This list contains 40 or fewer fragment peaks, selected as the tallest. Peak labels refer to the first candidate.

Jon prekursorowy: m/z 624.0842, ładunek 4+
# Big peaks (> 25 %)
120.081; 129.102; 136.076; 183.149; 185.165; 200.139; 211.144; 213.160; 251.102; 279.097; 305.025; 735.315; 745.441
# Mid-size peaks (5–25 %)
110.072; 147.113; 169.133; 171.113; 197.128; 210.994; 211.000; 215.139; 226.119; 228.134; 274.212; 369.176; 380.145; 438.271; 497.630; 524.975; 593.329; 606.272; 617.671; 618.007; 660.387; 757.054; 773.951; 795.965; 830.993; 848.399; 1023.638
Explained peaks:
147.113  y1
606.272  y5
735.315  y6
848.399  y7
213.160  b2
593.329  b10++
129.102  y1-H2O
185.165  a2
120.081  immonium F
136.076  immonium Y
Candidate: VLFEKPTIQELALYLEENESK
Chance of being right: 90%
Modifications: none
Molecular formula: C114H181N25O37
Calculated monoisotopic mass: 2492.3050 Da
Precursor mass error: +1.1 ppm
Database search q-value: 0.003
Protein match: Surfactin synthase subunit 2 (srfAB, Q04747)
Location: 1021-1041
Species: Bacillus subtilis
Precursor neutral mass: 2492.308 Da
Order not shown by the fragments: V1-L2, F3-E10, L11-Y14, E17-S20

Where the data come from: Organism of origin: Bacillus subtilis subsp. subtilis str. 168. Recorded for this sample: strain: 168; material: cell debris (insoluble fraction); treatment: in-cell crosslinking with DSSO; fraction: SCX 3, SEC 7. Protease: trypsin. Acquisition was done on Q Exactive HF.